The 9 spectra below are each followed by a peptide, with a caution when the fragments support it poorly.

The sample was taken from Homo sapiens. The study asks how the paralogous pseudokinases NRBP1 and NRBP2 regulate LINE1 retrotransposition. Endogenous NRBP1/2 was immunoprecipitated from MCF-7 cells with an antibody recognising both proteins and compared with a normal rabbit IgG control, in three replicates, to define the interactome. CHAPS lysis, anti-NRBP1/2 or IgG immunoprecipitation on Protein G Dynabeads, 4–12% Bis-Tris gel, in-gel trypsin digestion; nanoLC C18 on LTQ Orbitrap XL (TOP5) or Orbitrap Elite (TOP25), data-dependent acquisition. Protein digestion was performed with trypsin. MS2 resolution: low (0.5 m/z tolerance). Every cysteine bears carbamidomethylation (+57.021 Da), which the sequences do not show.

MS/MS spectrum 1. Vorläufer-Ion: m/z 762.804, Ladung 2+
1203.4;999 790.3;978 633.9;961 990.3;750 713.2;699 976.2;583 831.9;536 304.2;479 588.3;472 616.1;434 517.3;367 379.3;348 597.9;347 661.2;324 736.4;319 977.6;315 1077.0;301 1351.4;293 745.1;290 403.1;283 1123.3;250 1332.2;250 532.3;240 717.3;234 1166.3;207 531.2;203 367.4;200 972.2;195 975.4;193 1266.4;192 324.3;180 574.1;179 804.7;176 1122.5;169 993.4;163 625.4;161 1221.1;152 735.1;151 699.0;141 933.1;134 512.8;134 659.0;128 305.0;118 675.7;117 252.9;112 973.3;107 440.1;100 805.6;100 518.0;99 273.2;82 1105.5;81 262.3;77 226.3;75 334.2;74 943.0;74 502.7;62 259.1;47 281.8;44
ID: EEEM(+15.99)GE(+14.02)EEEVER
Confidence in the match: probable, 85%
Next best: EEE(+14.02)M(+15.99)GEEEEVER (unlikely, 5%)
PTMs: oxidation on M4 and methylation on E6 | Stretches of unproven order: E3-M4, G5-E6, E11-R12
Fragment annotation, assuming the first: 304.2: y2, 403.1: y3, 532.3: y4, 661.2: y5, 790.3: y6, 990.3: y8, 1266.4: y10, 633.9: y10(2+), 259.1: b2, 735.1: b6, 993.4: b8, 518.0: b4-NH3, 574.1: b5-H2O, 1203.4: b10-H2O

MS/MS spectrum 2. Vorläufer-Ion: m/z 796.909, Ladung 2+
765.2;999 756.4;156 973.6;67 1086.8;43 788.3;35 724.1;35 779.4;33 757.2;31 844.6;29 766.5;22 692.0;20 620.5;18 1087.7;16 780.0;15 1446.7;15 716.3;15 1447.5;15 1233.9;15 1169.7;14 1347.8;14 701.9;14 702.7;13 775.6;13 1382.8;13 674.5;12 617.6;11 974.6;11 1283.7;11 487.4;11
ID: (+26.02)-QLREYQELM(+15.99)NVK
Confidence in the match: unlikely, 35%
Next best: another sequence or form (likely, 65%)
Fragment annotation: 620.5: y5, 844.6: b6, 973.6: b7, 1086.8: b8, 1347.8: b10, 724.1: b11(2+), 974.6: b7+i, 1087.7: b8+i

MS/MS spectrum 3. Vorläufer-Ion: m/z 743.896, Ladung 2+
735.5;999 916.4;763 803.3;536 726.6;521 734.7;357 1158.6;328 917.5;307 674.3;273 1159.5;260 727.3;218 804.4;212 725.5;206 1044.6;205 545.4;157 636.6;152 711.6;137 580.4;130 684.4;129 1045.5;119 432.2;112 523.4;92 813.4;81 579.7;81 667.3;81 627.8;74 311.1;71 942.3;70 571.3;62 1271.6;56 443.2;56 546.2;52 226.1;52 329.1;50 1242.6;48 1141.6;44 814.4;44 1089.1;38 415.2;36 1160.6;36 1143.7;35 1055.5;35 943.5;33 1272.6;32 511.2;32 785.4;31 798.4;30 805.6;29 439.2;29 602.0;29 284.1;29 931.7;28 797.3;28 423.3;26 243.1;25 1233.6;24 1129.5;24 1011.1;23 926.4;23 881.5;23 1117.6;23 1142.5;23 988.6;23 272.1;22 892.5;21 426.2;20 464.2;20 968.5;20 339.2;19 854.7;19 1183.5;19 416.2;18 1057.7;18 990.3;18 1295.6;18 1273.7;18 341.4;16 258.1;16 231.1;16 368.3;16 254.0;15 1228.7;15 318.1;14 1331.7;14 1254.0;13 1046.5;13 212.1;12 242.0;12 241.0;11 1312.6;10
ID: NTINKLEELNE(+14.02)R
Confidence in the match: probable, 90%
Next best: none in contention
PTMs: methylation on E11 | Stretches of unproven order: N1-T2, N10-R12
Fragment annotation: 432.2: y3, 545.4: y4, 674.3: y5, 803.3: y6, 916.4: y7, 1044.6: y8, 1158.6: y9, 579.7: y9(2+), 636.6: y10(2+), 329.1: b3, 443.2: b4, 571.3: b5, 684.4: b6, 813.4: b7, 942.3: b8, 1055.5: b9, 311.1: b3-H2O, 426.2: b4-NH3, 667.3: b6-NH3, 734.7: p-H2O(2+), 804.4: y6+i, 814.4: b7+i, 917.5: y7+i, 943.5: b8+i, 1045.5: y8+i, 1159.5: y9+i

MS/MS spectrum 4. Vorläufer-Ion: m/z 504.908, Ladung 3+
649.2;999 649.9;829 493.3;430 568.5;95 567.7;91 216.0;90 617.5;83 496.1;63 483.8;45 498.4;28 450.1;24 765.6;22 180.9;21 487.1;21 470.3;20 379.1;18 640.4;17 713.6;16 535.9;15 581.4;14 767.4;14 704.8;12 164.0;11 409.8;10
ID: SQYE(+14.02)VM(+15.99)AEQNRK
Confidence in the match: unlikely, 35%
Next best: SQYEVM(+15.99)AE(+14.02)QNRK (unlikely, 5%); another sequence or form (possible, 60%)
Fragment annotation, assuming the first: 496.1: y8(2+), 567.7: y9(2+), 649.2: y10(2+), 216.0: b2

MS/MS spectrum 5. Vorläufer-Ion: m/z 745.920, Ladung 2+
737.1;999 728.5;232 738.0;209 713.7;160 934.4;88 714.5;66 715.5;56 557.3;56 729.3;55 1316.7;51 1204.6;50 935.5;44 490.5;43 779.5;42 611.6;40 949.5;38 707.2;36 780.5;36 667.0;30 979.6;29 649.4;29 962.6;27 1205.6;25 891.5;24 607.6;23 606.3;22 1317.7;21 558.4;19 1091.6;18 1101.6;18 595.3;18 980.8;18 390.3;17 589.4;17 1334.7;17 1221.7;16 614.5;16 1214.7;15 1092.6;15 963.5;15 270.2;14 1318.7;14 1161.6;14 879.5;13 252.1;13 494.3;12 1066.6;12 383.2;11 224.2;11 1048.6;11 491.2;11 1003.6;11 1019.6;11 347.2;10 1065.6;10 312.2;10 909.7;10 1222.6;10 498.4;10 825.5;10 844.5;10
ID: (+42.01)-VKLEAEIATYRR
Confidence in the match: probable, 90%
Next best: none in contention
PTMs: acetylation on the N-terminus | Stretches of unproven order: V1-K2, L3-E6, I7-R11
Fragment annotation: 779.5: y6, 611.6: y10(2+), 1316.7: b11, 649.4: y5-NH3, 891.5: y7-NH3, 962.6: y8-NH3, 1204.6: y10-NH3, 737.1: p-H2O(2+), 963.5: y8-NH3+i, 1205.6: y10-NH3+i, 1317.7: b11+i

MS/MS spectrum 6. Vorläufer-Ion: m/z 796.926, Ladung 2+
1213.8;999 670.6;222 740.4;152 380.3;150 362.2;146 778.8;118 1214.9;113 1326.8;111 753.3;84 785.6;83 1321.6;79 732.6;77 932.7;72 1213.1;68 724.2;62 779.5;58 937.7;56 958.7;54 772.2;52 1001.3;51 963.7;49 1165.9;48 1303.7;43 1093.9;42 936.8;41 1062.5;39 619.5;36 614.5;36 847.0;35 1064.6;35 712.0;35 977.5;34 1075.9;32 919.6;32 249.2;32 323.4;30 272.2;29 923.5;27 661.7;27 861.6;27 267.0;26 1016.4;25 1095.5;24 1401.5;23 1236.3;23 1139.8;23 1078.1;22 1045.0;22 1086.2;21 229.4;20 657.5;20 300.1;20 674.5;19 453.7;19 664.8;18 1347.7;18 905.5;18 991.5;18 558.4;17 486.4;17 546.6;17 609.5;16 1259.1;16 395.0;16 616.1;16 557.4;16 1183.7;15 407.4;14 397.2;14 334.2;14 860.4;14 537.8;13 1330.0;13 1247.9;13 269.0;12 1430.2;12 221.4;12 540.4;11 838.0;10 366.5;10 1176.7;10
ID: (+42.01)-SHIPLAFDPTSIPR
Confidence in the match: likely, 75%
Next best: another sequence or form (unlikely, 25%)
Fragment annotation: 272.2: y2, 670.6: y6, 785.6: y7, 932.7: y8, 1213.8: y11, 1326.8: y12, 732.6: y13(2+), 380.3: b3, 923.5: b8, 1321.6: b12, 249.2: b2-H2O, 362.2: b3-H2O, 1303.7: b12-H2O, 1214.9: y11+i

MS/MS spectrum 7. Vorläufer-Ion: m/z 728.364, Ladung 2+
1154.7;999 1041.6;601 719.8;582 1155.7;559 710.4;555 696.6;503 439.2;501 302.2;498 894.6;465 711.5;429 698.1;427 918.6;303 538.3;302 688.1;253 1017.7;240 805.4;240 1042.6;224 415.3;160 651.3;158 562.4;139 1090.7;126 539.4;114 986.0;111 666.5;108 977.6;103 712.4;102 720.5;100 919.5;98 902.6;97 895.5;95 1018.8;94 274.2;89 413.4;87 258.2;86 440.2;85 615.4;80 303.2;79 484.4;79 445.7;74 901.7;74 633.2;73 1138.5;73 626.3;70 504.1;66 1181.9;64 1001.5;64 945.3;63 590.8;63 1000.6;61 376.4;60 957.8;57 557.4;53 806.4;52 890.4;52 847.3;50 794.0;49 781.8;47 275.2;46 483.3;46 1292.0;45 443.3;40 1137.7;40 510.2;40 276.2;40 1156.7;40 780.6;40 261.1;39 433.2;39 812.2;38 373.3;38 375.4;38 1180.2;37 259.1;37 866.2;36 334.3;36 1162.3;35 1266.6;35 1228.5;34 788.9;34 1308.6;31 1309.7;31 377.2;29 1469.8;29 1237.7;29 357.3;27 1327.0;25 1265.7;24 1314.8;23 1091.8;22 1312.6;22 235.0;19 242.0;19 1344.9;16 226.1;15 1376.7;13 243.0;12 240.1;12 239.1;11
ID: (+26.02)-FQIM(+15.99)NEIVYEK
Confidence in the match: probable, 85%
Next best: another sequence or form (unlikely, 15%)
PTMs: an acetaldehyde adduct on the N-terminus and oxidation on M4 | Stretches of unproven order: F1-Q2, Y9-E10
Fragment annotation: 439.2: y3, 538.3: y4, 651.3: y5, 780.6: y6, 894.6: y7, 1041.6: y8, 1154.7: y9, 302.2: b2, 415.3: b3, 562.4: b4, 805.4: b6, 918.6: b7, 1017.7: b8, 1309.7: b10, 258.2: y2-H2O, 1137.7: y9-NH3, 1265.7: y10-NH3, 1000.6: b8-NH3, 274.2: a2, 719.8: p-H2O(2+), 440.2: y3+i, 539.4: y4+i, 806.4: b6+i, 895.5: y7+i, 919.5: b7+i, 1018.8: b8+i, 1042.6: y8+i, 1155.7: y9+i

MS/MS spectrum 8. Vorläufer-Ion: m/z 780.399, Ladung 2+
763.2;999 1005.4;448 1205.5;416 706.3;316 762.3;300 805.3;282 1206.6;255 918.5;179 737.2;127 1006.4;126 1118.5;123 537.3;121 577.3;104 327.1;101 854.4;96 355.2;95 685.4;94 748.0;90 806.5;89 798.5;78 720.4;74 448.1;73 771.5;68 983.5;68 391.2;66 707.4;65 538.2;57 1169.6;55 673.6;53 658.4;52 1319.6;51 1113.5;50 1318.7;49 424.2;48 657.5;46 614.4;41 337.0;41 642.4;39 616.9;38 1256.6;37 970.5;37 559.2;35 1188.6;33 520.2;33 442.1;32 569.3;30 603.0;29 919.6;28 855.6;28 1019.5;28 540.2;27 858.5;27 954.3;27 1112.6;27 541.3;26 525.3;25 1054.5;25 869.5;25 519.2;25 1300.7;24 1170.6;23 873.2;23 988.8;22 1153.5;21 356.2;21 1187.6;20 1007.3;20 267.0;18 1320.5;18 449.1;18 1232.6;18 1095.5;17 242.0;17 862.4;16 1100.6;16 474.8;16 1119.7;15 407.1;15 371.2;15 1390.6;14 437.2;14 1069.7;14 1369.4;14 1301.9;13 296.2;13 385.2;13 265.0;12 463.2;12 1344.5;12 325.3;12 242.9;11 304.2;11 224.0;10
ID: (+42.01)-QAISLSLVEEGSER
Confidence in the match: probable, 85%
Next best: another sequence or form (unlikely, 15%)
PTMs: acetylation on the N-terminus | Stretches of unproven order: Q1-A2, E13-R14
Fragment annotation: 391.2: y3, 448.1: y4, 577.3: y5, 706.3: y6, 805.3: y7, 918.5: y8, 1005.4: y9, 1118.5: y10, 1205.5: y11, 1318.7: y12, 355.2: b3, 442.1: b4, 642.4: b6, 854.4: b8, 983.5: b9, 1112.6: b10, 1169.6: b11, 1256.6: b12, 559.2: y5-H2O, 1187.6: y11-H2O, 1188.6: y11-NH3, 1300.7: y12-H2O, 424.2: b4-H2O, 537.3: b5-H2O, 327.1: a3, 614.4: a6, 771.5: p-H2O(2+), 356.2: b3+i, 449.1: y4+i, 707.4: y6+i, 806.5: y7+i, 855.6: b8+i, 919.6: y8+i, 1006.4: y9+i, 1119.7: y10+i, 1170.6: b11+i, 1206.6: y11+i, 1301.9: y12-H2O+i, 1319.6: y12+i

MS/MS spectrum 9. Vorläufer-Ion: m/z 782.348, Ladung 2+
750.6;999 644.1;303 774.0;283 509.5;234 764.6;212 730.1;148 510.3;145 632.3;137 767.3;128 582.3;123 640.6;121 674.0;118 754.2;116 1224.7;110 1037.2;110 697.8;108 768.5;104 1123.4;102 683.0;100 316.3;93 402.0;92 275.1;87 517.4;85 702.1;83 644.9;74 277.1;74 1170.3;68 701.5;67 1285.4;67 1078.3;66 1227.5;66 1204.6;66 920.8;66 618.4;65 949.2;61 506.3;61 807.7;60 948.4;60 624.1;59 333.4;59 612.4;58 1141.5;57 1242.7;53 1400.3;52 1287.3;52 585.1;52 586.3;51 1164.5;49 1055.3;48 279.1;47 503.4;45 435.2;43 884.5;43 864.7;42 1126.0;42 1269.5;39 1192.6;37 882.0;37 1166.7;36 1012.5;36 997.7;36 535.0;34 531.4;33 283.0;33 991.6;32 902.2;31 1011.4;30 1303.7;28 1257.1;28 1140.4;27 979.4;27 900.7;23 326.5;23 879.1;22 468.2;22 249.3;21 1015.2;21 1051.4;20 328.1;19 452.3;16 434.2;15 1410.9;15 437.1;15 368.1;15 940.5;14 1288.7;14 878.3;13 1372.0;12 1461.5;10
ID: YLM(+15.99)EEDE(+14.02)DAYKK
Confidence in the match: probable, 85%
Next best: another sequence or form (unlikely, 15%)
PTMs: oxidation on M3 and methylation on E7 | Stretches of unproven order: Y1-L2, E5-D6, A9-Y10
Fragment annotation: 275.1: y2, 509.5: y4, 624.1: y5, 767.3: y6, 1011.4: y8, 506.3: y8(2+), 1140.4: y9, 644.1: y10(2+), 277.1: b2, 940.5: b7, 1055.3: b8, 1123.4: y9-NH3, 1269.5: y10-H2O, 1037.2: b8-H2O